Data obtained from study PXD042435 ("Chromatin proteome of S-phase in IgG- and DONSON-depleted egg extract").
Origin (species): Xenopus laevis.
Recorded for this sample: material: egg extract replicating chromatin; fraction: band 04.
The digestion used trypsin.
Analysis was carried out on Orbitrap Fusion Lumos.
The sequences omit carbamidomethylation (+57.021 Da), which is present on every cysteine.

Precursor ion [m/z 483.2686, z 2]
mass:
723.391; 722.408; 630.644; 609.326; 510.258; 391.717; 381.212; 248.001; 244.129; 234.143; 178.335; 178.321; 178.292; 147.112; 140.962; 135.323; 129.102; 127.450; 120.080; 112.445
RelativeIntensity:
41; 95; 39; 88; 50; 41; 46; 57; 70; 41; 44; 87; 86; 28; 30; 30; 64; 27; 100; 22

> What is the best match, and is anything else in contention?
- SGVLVEFSK [very strong, 99%]

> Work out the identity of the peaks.
- 120.080: immonium F
- 129.102: y1-H2O
- 147.112: y1
- 234.143: y2
- 244.129: b3
- 381.212: y3
- 510.258: y4
- 609.326: y5
- 722.408: y6